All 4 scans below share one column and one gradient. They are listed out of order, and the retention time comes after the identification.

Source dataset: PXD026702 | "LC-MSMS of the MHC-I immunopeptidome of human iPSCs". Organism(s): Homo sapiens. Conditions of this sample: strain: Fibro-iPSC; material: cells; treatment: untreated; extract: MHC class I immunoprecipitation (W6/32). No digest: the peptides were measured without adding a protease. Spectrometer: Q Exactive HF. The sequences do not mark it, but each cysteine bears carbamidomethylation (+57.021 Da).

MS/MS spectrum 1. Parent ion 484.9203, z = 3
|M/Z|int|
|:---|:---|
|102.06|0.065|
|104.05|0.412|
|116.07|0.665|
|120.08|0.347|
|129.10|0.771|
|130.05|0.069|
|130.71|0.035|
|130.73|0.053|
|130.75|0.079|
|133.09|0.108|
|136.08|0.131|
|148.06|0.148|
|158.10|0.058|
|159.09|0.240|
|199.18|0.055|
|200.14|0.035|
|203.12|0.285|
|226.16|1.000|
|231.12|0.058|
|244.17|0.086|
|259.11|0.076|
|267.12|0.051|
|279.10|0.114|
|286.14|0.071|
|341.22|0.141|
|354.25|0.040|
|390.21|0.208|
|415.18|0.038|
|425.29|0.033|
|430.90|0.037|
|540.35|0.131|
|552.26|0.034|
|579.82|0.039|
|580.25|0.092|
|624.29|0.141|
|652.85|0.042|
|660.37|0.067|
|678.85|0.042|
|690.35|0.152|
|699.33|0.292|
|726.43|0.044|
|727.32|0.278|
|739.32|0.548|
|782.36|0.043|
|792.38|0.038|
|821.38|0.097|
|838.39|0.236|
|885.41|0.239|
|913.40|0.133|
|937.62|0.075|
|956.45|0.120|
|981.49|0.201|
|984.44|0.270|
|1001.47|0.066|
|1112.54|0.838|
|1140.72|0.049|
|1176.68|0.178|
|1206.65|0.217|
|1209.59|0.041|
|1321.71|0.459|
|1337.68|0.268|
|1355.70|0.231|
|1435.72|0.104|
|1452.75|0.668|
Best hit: MYREFWAKPKP (very high)
Peaks accounted for: 226.16 y2-H2O, 1112.54 b8, 1452.75 prec, 116.07 y1, 1321.71 y10, 104.05 imm. M, 120.08 imm. F, 699.33 a5, 727.32 b5, 984.44 b7, 1337.68 b10, 159.09 imm. W, 885.41 a6, 341.22 y3, 913.40 b6, 136.08 imm. Y, 540.35 y5, 956.45 a7, 580.25 b4, 244.17 y2, 102.06 imm. E, 267.12 a2, 726.43 y6, 652.85 y10-NH3++, 1209.59 b9, 354.25 internal KPK, 579.82 y9++, 552.26 a4, 425.29 internal AKPK
RT: 50.4 min

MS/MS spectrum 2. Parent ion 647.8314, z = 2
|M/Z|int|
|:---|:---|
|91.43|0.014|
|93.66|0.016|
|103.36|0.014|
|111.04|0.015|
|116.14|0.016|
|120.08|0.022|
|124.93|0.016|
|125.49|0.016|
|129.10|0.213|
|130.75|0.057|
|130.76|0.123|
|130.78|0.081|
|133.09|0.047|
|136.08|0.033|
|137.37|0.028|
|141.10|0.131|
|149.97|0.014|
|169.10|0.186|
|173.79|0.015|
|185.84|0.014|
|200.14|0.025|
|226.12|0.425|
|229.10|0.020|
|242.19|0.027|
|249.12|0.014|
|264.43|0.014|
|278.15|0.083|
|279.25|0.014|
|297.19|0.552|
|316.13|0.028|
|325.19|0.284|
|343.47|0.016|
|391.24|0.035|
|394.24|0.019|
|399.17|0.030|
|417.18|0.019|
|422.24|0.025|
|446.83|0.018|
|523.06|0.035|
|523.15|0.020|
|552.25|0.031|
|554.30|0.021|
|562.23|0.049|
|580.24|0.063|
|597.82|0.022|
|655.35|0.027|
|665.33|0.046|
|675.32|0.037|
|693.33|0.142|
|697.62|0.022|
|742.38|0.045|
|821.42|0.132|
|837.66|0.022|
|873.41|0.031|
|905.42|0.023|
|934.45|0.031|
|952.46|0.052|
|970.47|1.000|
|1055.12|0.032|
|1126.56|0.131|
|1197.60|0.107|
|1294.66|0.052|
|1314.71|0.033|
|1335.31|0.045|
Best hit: PAGVPMSTYLKM (very high)
Peaks accounted for: 970.47 y8, 297.19 a4, 226.12 b3, 325.19 b4, 169.10 b2, 693.33 internal PMSTYL, 141.10 a2, 1126.56 y10, 1197.60 y11, 278.15 y2, 580.24 internal PMSTY, 1294.66 prec, 952.46 y8-H2O, 742.38 y6, 391.24 y3, 136.08 imm. Y, 873.41 y7, 316.13 internal PMS, 655.35 y5, 242.19 internal LK, 422.24 b5, 554.30 y4, 229.10 internal PM, 394.24 a5, 417.18 internal PMST
RT: 71.9 min

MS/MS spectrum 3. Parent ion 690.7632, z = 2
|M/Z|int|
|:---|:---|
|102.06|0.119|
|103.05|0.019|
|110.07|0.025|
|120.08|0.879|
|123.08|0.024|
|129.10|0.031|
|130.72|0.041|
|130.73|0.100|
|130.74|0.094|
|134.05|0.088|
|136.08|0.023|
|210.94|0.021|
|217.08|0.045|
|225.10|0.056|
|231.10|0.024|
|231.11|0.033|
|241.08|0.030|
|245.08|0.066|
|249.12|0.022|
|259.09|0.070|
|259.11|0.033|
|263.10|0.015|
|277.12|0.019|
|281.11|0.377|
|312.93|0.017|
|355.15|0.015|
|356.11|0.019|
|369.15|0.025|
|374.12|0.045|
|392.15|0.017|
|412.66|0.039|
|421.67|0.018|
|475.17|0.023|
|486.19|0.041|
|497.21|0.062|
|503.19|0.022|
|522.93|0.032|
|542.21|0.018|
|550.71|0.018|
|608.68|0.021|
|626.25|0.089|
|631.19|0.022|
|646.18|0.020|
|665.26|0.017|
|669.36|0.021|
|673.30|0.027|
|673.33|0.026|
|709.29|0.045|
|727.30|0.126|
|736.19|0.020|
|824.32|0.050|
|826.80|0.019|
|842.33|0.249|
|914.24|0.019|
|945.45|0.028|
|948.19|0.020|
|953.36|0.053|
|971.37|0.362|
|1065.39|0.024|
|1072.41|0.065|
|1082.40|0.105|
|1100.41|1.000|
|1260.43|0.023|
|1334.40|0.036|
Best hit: SHGSQETDEEFD (very high)
Peaks accounted for: 1100.41 b10, 120.08 imm. F, 281.11 y2, 971.37 b9, 842.33 b8, 727.30 b7, 102.06 imm. E, 1082.40 b10-H2O, 626.25 b6, 134.05 y1, 259.09 internal EE, 245.08 internal DE, 1072.41 a10, 497.21 b5, 225.10 b2, 953.36 b9-H2O, 824.32 b8-H2O, 217.08 internal TD, 374.12 internal DEE, 709.29 b7-H2O, 486.19 b9++, 412.66 b8-H2O++, 259.11 internal EF-H2O, 241.08 internal EE-H2O, 369.15 b4, 110.07 imm. H, 231.10 internal ET, 475.17 internal ETDE, 249.12 internal EF-CO, 356.11 internal DEE-H2O, 277.12 internal EF, 550.71 b10++, 421.67 b8++, 392.15 y3-H2O, 355.15 b7-H2O++, 263.10 y2-H2O
RT: 32.3 min

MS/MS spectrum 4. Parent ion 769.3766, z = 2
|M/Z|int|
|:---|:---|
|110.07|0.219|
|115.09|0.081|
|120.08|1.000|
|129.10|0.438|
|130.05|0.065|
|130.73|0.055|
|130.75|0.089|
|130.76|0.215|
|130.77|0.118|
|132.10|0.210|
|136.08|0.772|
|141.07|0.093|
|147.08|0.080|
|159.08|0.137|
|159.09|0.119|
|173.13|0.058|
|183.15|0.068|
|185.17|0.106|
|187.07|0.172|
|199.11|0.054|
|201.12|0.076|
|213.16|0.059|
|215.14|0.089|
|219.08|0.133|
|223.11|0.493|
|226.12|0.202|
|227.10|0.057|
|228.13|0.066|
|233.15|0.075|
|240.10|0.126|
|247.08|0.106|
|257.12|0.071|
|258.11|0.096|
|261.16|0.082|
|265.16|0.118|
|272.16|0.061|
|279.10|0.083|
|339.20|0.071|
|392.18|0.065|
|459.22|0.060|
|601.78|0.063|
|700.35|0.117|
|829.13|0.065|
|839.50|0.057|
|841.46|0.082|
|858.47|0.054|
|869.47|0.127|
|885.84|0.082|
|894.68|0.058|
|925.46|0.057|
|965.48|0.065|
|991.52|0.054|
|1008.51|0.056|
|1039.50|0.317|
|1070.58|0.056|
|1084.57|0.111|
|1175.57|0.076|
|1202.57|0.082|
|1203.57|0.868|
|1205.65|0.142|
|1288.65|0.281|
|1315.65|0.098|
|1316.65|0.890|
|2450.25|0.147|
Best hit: DMSPLRPQNYLFG (very high)
Peaks accounted for: 120.08 imm. F, 136.08 imm. Y, 223.11 y2, 1039.50 b9, 219.08 a2, 700.35 b6, 247.08 b2, 1315.65 b11, 1202.57 b10, 601.78 b10++, 925.46 b8
RT: 78.3 min